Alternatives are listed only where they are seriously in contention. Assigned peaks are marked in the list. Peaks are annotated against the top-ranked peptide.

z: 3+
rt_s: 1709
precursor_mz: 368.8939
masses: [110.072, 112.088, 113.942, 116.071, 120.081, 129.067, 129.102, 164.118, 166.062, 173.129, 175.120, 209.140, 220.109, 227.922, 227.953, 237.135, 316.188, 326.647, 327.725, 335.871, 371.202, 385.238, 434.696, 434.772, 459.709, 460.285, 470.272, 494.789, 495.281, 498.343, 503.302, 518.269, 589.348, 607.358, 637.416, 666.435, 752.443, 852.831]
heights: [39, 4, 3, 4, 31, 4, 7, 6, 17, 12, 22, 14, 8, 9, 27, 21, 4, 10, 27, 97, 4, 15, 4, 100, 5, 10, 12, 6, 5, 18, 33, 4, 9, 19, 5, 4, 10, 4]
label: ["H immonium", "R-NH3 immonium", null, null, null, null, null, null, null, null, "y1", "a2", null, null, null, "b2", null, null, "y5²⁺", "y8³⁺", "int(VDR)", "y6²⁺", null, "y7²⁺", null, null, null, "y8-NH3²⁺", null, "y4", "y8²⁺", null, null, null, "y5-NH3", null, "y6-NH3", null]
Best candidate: VHVDRPILR (0.99)
Modified residues: none
Chemical formula: C49H85N17O12
Theoretical neutral mass: 1103.6564 Da
Mass error: +3.2 ppm
Share of listed intensity explained: 65%
Bonds covered: 6 of 8
From protein: Aspartyl aminopeptidase (Dnpep, A0AAX6QLM2)
Protein's organism: Heterocephalus glaber
Observed mass: 1103.660 Da
Cleavage: one end was not made by the enzyme

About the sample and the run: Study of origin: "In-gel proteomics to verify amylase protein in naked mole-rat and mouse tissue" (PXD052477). Species in the dataset: Mus musculus and Heterocephalus glaber. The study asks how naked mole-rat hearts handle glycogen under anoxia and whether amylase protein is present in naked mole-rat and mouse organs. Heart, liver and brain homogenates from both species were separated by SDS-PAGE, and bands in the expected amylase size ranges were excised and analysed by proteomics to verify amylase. Recorded for this sample: extract: in-gel tryptic digest. Protein cleavage by trypsin. MS/MS on Orbitrap Exploris 480, fragmentation by HCD.